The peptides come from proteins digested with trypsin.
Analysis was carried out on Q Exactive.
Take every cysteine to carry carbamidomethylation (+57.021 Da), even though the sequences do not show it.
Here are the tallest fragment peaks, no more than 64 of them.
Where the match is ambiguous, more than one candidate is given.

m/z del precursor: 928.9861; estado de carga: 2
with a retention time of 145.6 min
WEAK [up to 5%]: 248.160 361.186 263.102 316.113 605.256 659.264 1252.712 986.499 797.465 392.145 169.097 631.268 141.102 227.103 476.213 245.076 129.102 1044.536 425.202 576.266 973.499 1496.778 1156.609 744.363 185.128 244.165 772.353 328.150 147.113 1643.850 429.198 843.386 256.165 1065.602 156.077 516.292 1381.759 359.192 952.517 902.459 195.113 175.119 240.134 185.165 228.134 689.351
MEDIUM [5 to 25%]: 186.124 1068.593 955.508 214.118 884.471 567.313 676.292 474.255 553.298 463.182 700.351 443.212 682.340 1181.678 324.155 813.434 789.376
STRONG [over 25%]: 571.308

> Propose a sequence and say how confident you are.
NVFDEAILAALEPPETK (confidence 99%)

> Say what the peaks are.
129.102 = y1-18; 147.113 = y1; 185.128 = int(AI); 186.124 = a2; 195.113 = int(PP); 214.118 = b2; 227.103 = int(EP); 245.076 = int(DE); 248.160 = y2; 256.165 = int(LAA); 263.102 = int(FD); 316.113 = int(DEA); 324.155 = int(EPP); 328.150 = int(PET); 359.192 = y3-18; 361.186 = b3; 392.145 = int(FDE); 425.202 = int(PPET); 429.198 = int(DEAI); 463.182 = int(FDEA); 474.255 = y4; 476.213 = b4; 553.298 = y5-18; 571.308 = y5; 605.256 = b5; 659.264 = b6-17; 676.292 = b6; 682.340 = y6-18; 700.351 = y6; 772.353 = b7-17; 789.376 = b7; 813.434 = y7; 884.471 = y8; 902.459 = b8; 955.508 = y9; 973.499 = b9; 1044.536 = b10; 1068.593 = y10; 1181.678 = y11; 1252.712 = y12; 1381.759 = y13; 1496.778 = y14; 1643.850 = y15

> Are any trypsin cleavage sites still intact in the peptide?
None were missed.

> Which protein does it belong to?
Cell division control protein 42 homolog (cdc42l, A0A8P4GJE0), residues 167 to 183.

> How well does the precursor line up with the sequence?
By calculation the m/z is 928.9856, which means an error of +0.5 ppm.